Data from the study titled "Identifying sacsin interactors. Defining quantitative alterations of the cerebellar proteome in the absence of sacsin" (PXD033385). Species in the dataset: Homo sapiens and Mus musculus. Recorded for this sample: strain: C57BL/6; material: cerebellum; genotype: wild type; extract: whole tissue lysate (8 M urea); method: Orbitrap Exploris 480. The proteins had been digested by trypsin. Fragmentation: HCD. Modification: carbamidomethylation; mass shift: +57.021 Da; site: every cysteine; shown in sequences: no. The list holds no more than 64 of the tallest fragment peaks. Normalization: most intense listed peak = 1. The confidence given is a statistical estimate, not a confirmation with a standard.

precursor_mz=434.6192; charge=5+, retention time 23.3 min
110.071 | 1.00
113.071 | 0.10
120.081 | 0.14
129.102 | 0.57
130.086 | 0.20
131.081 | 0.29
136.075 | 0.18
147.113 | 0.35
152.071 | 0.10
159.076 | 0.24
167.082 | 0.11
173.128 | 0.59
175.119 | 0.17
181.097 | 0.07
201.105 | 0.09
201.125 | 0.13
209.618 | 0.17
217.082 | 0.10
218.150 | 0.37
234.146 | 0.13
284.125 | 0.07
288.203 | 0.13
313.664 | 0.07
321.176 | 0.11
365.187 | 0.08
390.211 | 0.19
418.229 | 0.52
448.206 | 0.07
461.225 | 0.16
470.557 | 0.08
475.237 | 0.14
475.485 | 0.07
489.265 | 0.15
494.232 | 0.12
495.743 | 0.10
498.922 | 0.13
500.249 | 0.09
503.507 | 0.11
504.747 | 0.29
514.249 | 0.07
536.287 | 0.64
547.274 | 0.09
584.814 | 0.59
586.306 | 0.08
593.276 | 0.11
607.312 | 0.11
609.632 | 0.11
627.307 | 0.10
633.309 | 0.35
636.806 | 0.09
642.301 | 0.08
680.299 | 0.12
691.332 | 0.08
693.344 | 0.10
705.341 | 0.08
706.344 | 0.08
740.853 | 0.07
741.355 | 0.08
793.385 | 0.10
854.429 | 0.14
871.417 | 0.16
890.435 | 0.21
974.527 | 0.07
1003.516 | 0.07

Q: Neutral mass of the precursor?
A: 2168.060 Da, obtained as 5 × (m/z − 1.00728).

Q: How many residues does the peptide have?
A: 21 amino acid residues.

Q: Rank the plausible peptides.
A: ASLASRYDSPLHSASHAPSSK (99%)

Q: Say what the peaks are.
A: 147.11: y1 +K | 234.15: y2 +S | 321.18: y3 +S | 418.23: y4 +P | 209.62: y4 2+ | 489.27: y5 +A | 313.66: y6 2+ +H | 871.42: y9 +SAS | 504.75: y10 2+ +H | 609.63: y17 3+ | 633.31: y18 3+ +A | 159.08: b2 +AS | 693.34: b13 2+ | 129.10: y1-H2O | 130.09: y1-NH3 | 201.11: y4-NH3 2+ | 495.74: y10-H2O 2+ | 131.08: a2 | 110.07: imm H | 136.08: imm Y

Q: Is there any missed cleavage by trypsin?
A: 1 left uncut: after R6.

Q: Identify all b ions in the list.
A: b2 and b13.

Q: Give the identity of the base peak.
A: m/z 110.071 is due to imm H, that is, the immonium ion of histidine.